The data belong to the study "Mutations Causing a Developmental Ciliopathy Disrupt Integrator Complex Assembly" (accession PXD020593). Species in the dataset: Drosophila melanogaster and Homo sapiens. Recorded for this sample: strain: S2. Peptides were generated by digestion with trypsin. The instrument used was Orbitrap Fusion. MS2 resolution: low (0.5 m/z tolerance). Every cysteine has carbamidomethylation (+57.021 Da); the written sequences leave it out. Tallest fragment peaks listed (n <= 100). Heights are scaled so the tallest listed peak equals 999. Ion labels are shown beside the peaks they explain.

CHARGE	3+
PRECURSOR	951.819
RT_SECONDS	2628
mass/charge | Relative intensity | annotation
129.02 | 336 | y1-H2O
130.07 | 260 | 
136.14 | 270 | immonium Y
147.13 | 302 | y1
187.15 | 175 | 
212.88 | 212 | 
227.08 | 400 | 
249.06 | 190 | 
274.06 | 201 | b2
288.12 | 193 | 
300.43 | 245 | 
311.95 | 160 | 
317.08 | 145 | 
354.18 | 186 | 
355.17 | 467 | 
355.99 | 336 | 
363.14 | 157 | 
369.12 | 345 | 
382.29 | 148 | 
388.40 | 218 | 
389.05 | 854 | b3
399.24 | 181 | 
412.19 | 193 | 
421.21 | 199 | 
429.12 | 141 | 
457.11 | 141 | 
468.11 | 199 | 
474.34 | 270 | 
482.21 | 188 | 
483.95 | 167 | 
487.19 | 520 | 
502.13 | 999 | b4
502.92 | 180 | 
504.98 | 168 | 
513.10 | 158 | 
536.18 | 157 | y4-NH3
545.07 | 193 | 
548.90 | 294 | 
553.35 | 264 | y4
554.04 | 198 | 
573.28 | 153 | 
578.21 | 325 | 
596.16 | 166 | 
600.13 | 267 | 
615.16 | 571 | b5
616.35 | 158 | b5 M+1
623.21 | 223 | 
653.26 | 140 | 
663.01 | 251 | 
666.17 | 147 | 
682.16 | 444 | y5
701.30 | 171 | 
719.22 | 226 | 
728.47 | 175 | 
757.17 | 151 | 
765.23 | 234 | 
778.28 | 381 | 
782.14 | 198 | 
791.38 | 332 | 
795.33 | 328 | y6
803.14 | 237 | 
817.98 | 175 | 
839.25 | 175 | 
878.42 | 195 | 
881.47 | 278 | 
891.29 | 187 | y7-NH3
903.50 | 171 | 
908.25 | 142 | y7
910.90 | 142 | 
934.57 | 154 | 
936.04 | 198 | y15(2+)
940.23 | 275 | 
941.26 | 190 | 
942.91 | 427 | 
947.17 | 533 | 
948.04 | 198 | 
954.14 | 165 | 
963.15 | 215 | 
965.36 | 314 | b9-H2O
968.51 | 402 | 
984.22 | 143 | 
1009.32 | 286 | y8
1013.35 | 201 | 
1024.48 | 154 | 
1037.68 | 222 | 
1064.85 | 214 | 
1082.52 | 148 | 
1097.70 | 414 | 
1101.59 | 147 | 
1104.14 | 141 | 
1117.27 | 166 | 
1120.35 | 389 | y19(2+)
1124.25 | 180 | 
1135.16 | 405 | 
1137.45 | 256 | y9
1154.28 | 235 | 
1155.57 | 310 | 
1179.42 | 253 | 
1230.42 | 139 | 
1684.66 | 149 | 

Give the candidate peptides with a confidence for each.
{"ICDIIPEAAINETYLQTLLECFVK": "99%"}

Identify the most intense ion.
For m/z 502.13, the assignment is b4: the first 4 residues (ICDI), charge 1+.

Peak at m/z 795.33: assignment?
The m/z 795.33 peak is y6, meaning the last 6 residues (LECFVK), charge 1+.